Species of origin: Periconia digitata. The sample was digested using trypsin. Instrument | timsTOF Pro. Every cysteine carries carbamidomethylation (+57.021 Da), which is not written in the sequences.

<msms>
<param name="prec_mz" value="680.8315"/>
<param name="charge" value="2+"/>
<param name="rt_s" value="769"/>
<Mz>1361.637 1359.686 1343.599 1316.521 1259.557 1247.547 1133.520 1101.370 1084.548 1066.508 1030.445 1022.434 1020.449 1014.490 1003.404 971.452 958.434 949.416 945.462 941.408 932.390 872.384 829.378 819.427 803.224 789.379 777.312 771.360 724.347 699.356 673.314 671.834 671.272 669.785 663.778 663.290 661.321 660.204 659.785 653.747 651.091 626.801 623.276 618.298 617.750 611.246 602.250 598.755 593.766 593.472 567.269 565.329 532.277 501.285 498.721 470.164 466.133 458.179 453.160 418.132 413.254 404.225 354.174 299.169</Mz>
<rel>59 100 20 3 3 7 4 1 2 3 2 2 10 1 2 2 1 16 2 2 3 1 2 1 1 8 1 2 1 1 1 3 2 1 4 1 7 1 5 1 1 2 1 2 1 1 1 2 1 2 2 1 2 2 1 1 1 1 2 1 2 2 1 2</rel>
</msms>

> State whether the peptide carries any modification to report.
Modifications to report: none.

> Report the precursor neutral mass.
First m/z − 1.00728, then × 2: 1359.648 Da.

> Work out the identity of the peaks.
y7 949.416, y8 1020.449, y6 789.379, y10 1247.547, y5 661.321, y9 1133.520, p-H2O^2+ 671.834, y7-NH3 932.390, y9^2+ 567.269, b7 829.378, y6-H2O 771.360, y4 532.277, y8-NH3 1003.404, y3 404.225

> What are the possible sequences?
LNLACQEQQTR
Match confidence: 99%

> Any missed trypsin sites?
No missed sites.

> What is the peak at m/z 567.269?
m/z 567.269: y9^2+, the last 9 residues (LACQEQQTR), charge 2+.